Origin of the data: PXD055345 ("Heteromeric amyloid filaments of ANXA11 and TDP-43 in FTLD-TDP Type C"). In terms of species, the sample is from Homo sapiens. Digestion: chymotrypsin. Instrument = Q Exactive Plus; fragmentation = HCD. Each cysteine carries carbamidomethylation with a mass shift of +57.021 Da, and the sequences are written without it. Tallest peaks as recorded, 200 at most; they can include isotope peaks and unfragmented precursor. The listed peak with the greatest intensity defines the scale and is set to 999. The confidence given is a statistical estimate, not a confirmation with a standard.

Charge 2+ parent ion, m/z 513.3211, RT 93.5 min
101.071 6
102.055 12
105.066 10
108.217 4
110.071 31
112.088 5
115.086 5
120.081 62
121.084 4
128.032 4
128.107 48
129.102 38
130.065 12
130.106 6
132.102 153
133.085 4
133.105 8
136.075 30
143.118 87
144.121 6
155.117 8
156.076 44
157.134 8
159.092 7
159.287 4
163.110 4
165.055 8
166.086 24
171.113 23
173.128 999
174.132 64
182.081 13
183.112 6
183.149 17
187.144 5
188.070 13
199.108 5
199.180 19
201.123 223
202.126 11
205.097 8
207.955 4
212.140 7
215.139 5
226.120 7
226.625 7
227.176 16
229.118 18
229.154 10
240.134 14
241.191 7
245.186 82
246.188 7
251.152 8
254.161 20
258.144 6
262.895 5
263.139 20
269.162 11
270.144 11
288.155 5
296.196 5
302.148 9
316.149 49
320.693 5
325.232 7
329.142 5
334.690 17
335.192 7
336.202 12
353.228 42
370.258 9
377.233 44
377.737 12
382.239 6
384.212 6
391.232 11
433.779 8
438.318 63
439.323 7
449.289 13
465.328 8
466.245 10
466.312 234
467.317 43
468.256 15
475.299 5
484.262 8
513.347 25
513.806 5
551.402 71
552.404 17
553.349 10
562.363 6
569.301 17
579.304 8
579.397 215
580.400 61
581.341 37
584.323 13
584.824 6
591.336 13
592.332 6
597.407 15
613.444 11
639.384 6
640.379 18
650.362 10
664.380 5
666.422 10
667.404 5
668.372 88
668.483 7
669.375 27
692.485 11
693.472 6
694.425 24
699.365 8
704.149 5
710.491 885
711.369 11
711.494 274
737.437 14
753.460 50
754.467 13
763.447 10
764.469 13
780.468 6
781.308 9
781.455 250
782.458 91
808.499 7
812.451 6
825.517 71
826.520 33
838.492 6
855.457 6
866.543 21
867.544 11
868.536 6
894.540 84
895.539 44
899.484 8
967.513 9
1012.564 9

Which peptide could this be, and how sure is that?
SIDPRVIIL, probability 0.99

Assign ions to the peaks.
  173.128 a2
  710.491 y6
  711.494 y6 isotope
  781.455 b7
  466.312 internal-PRVI
  201.123 b2
  579.397 internal-PRVII
  132.102 y1
  782.458 b7 isotope
  668.372 b6
  894.540 b8
  245.186 y2
  825.517 y7
  174.132 a2 isotope
  580.400 internal-PRVII isotope
  753.460 a7
  316.149 b3
  895.539 b8 isotope
  467.317 internal-PRVI isotope
  353.228 internal-PRV
  826.520 y7 isotope
  669.375 b6 isotope
  866.543 a8
  254.161 internal-PR
  640.379 a6
  229.118 internal-ID
  569.301 b5
  334.690 b6++
  227.176 y2-H2O
  468.256 internal-DPRV
  754.467 a7 isotope
  867.544 a8 isotope
  202.126 b2 isotope
  613.444 y5
  391.232 b7++
  650.362 b6-H2O
  763.447 b7-H2O
  133.105 y1 isotope
  808.499 y7-NH3
  246.188 y2 isotope
  335.192 b6++ isotope
  183.112 b2-H2O
  288.155 a3
  112.088 immonium R-NH3